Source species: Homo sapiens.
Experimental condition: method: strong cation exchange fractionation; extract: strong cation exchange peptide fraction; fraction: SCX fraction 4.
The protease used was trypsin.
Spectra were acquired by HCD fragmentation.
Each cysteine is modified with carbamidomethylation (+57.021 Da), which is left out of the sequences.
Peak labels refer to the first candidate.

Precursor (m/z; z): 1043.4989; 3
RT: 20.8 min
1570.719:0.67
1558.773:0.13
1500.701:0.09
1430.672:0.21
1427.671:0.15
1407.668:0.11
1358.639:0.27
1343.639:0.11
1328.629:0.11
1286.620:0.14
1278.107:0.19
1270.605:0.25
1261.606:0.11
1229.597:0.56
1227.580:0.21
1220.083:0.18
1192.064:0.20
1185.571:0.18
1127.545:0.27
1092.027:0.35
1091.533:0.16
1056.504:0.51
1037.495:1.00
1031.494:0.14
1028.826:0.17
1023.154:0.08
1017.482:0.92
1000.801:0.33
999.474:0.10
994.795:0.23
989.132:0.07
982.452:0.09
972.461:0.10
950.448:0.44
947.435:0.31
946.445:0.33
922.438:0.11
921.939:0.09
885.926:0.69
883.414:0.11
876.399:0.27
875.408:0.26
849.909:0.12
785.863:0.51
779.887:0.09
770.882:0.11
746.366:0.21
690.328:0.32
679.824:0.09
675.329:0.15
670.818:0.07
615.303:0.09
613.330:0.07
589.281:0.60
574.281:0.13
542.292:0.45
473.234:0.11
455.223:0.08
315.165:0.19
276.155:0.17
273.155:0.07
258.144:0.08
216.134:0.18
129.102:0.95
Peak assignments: 276.155 is y2 +EK, 589.281 is y5 +PSE, 690.328 is y6 +T, 876.399 is y8 +GE, 947.435 is y9 +A, 1229.597 is y12 +PGK, 615.303 is y12^2, 1358.639 is y13 +E, 679.824 is y13^2, 1570.719 is y15 +PD, 785.863 is y15^2, 849.909 is y16^2 +K, 921.939 is y18^2 +GS, 972.461 is y19^2 +T, 1056.504 is y21^2 +PA, 1092.027 is y22^2 +A, 1127.545 is y23^2 +A, 1192.064 is y24^2 +E, 1227.580 is y25^2 +A, 1278.107 is y26^2 +T, 1328.629 is y27^2 +T, 1407.668 is y29^2 +GT, 1500.701 is y31^2 +GE, 1000.801 is y31^3, 315.165 is b3 +KGE, 473.234 is b5 +GT, 574.281 is b6 +T, 675.329 is b7 +T, 746.366 is b8 +A, 875.408 is b9 +E, 946.445 is b10 +A, 1017.482 is b11 +A, 1185.571 is b13 +PA, 1286.620 is b14 +T, 1343.639 is b15 +G, 1430.672 is b16 +S, 1558.773 is b17 +K, 779.887 is b17^2, 885.926 is b19^2 +PD, 950.448 is b20^2 +E, 1091.533 is b23^2 +PGK, 1220.083 is b26^2 +AGE, 1270.605 is b27^2 +T, 129.102 is y1-H2O, 258.144 is y2-H2O, 670.818 is y13-H2O^2, 455.223 is b5-H2O, 999.474 is b11-H2O, 770.882 is b17-H2O^2, 1261.606 is b27-H2O^2, 1037.495 is precursor-H2O^3, 216.134 is int(SK), 273.155 is int(GSK), 542.292 is int(PATGSK), 922.438 is y18^2+i
Sequence: KGEGTTTAEAAPATGSKPDEPGKAGETPSEEK
Est. probability: 99%
Mods: none
Chemical formula: C129H210N36O54
Calculated monoisotopic mass: 3127.4793 Da
Error: -1.4 ppm
Intensity explained: 93%
Bonds covered: 21 of 31
Protein match: Neuromodulin (GAP43, P17677)
Residues: 81-112
Organism: Homo sapiens
Observed mass: 3127.475 Da